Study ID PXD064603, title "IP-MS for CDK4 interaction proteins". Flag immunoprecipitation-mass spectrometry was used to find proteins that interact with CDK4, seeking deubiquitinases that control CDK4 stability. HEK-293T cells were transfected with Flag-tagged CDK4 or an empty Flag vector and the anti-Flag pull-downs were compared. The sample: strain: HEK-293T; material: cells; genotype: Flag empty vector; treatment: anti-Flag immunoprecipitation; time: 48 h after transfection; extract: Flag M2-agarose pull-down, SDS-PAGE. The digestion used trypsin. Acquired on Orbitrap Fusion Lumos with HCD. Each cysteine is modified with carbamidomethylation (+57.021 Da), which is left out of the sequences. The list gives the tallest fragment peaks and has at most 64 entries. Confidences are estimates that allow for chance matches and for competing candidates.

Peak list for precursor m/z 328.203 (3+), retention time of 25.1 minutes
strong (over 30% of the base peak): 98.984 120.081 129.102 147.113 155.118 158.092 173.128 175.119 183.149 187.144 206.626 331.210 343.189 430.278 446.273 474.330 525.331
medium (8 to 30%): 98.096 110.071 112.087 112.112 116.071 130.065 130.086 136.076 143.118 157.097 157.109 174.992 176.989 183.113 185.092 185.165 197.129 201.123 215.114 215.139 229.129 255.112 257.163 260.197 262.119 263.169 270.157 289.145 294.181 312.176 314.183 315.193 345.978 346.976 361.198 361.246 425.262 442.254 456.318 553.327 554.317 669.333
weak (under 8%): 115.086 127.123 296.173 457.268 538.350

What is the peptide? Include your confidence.
#1 RWPIVGVR - confident

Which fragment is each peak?
112.09 → immonium R-NH3
157.11 → y1-H2O
158.09 → y1-NH3
175.12 → y1
257.16 → y2-NH3
314.18 → y3-NH3
315.19 → a2
331.21 → y3
343.19 → b2
430.28 → y4
525.33 → a4
553.33 → b4

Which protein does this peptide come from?
Glycerol-3-phosphate dehydrogenase, mitochondrial (GPD2, P43304), residues 518 to 525.

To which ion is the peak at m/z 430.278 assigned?
m/z 430.278, ion y4, the last 4 residues (VGVR), charge 1+.